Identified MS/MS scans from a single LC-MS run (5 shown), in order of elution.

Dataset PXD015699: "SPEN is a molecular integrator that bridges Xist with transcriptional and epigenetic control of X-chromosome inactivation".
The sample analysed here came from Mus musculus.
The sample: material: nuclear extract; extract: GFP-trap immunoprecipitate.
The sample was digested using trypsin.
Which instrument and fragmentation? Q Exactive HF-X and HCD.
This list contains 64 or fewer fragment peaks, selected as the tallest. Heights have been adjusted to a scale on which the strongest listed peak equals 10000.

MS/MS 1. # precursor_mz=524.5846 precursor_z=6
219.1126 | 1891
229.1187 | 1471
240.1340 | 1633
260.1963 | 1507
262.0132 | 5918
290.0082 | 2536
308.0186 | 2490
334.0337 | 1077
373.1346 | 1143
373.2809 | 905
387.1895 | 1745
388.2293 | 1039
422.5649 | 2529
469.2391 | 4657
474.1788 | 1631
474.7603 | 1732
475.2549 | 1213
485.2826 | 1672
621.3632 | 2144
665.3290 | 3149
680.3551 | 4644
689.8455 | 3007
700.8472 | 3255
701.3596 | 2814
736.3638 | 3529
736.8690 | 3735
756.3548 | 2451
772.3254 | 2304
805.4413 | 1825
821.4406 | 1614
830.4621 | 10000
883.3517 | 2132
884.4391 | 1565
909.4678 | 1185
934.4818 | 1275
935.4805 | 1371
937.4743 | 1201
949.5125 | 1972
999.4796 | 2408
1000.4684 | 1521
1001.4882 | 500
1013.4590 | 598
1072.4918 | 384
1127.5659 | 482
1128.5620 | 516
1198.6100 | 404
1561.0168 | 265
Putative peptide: VTGEADVEFATHEDAVAAMAKDKANMQHR
Confidence: 90%
Other candidates: none
Peak identities: 756.35 = y6; 884.44 = y7; 999.48 = y8; 1127.57 = y9; 1198.61 = y10; 665.33 = y11++; 700.85 = y12++; 736.36 = y13++; 387.19 = b4; 1072.49 = b21++; 240.13 = b3-H2O; 373.13 = internal GEAD; 736.87 = y13++ isotope; 1128.56 = y9 isotope

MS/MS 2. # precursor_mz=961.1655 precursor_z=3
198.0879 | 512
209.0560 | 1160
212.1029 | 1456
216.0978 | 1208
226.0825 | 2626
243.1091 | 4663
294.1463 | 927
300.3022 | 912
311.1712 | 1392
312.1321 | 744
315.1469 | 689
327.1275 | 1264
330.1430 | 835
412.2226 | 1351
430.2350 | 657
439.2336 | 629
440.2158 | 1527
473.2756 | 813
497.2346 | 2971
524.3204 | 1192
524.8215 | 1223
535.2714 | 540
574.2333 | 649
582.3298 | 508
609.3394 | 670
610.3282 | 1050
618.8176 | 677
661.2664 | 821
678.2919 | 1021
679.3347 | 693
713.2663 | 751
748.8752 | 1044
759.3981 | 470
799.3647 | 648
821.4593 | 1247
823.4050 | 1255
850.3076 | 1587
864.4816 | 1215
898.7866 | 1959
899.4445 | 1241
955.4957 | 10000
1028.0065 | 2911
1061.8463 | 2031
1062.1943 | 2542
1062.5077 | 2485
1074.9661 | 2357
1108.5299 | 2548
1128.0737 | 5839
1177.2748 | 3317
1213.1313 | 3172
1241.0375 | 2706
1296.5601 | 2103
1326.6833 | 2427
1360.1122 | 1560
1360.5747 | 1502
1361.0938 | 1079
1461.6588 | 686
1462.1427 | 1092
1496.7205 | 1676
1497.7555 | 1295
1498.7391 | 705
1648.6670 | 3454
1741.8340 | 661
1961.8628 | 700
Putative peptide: QTGGLGISIAGGKGSTPYKGDDEGIFISR
Confidence: 90%
Other candidates: none
Peak identities: 821.46 = y7; 1108.53 = y10; 618.82 = y11++; 1496.72 = y13; 748.88 = y13++; 1741.83 = y16; 1028.01 = y20++; 1128.07 = y22++; 1213.13 = y24++; 1326.68 = y27++; 212.10 = b2-H2O; 327.13 = b4-NH3; 439.23 = b5-H2O; 440.22 = b5-NH3; 497.23 = b6-NH3; 609.34 = b7-H2O; 610.33 = b7-NH3; 955.50 = p-NH3+++; 198.09 = internal TGG-H2O; 216.10 = internal TGG

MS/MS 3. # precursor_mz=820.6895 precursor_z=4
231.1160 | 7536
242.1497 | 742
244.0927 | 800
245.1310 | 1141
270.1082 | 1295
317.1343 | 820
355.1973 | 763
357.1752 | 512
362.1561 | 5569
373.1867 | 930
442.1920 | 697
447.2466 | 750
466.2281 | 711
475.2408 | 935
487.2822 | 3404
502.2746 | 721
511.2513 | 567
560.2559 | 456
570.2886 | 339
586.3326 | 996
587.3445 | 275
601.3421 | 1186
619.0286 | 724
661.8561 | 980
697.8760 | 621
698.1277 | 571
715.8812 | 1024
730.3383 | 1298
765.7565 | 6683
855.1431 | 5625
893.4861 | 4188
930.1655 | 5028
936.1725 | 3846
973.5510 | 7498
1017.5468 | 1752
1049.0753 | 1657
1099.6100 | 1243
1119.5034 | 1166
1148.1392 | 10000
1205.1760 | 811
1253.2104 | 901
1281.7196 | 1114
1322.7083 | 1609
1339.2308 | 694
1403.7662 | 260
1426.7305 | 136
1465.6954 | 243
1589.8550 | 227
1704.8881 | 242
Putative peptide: MVMIQDGPLPTGADKPLRITGDPFKVQQAR
Confidence: 90%
Other candidates: none
Peak identities: 502.27 = y4; 601.34 = y5; 973.55 = y8; 487.28 = y8++; 1049.08 = y19++; 1099.61 = y20++; 1148.14 = y21++; 765.76 = y21+++; 1253.21 = y23++; 1281.72 = y24++; 1339.23 = y25++; 231.12 = b2; 362.16 = b3; 475.24 = b4; 1017.55 = b19++; 447.25 = a4; 242.15 = internal IQ; 244.09 = internal QD; 245.13 = internal MI; 270.11 = internal DGP; 357.18 = internal IQD; 442.19 = internal PTGAD; 570.29 = internal PTGADK

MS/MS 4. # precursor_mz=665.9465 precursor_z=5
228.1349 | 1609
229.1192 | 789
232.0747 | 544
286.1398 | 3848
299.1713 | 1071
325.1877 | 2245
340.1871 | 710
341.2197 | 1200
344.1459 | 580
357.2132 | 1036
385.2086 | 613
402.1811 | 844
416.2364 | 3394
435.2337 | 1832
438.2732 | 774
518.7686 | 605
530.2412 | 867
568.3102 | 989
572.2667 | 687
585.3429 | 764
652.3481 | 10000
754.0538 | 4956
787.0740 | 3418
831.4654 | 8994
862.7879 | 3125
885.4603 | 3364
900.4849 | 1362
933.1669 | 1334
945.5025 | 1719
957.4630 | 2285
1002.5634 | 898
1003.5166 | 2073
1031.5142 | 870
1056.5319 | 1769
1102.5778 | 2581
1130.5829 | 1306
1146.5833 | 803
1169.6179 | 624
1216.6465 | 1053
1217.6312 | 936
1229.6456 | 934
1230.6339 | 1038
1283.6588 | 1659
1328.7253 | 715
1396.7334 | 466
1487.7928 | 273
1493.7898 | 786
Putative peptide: GLQCGAPLNLVDLAGSERLDPGLHLGPGERDR
Confidence: 90%
Other candidates: none
Peak identities: 518.77 = y9++; 652.35 = y12++; 435.23 = y12+++; 1130.58 = y21++; 754.05 = y21+++; 787.07 = y22+++; 862.79 = y24+++; 900.48 = y25+++; 299.17 = b3; 402.18 = b4; 530.24 = b6; 945.50 = b19-H2O++; 1003.52 = b20-NH3++; 232.07 = internal CGA; 325.19 = internal PLN; 341.22 = internal LNL; 438.27 = internal PLNL

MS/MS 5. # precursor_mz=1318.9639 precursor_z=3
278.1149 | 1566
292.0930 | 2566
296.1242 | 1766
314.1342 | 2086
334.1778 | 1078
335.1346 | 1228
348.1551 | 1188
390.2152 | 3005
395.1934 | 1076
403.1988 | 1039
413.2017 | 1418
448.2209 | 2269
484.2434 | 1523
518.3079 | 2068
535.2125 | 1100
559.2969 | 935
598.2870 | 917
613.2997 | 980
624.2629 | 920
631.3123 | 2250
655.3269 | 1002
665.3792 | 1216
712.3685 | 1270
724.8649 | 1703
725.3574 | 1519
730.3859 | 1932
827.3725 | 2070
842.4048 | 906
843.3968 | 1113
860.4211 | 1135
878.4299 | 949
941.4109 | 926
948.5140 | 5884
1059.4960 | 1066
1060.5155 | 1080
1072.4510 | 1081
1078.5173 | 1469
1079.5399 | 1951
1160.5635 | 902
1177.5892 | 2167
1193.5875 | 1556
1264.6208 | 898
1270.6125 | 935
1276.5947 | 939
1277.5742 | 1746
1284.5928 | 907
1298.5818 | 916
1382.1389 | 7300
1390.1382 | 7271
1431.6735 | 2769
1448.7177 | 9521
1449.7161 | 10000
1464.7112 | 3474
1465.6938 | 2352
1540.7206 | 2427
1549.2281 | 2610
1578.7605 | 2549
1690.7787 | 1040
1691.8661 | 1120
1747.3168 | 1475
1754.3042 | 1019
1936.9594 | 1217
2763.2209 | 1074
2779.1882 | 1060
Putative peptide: IGYNPDTVAFVPISGWNGDNM[Oxidation]LEPSANMPWFKGWK
Confidence: 90%
Other candidates: none
Peak identities: 390.22 = y3; 518.31 = y4; 665.38 = y5; 948.51 = y7; 1079.54 = y8; 1193.59 = y9; 1264.62 = y10; 1448.72 = y12; 724.86 = y12++; 1284.59 = y22++; 1754.30 = y31++; 334.18 = b3; 448.22 = b4; 860.42 = b8; 1078.52 = b10; 1177.59 = b11; 1431.67 = y12-NH3; 842.40 = b8-H2O; 843.40 = b8-NH3; 1060.52 = b10-H2O; 1160.56 = b11-NH3; 296.12 = internal PDT-H2O; 314.13 = internal PDT; 335.13 = internal GYN; 413.20 = internal PDTV; 484.24 = internal PDTVA; 631.31 = internal PDTVAF; 1449.72 = y12 isotope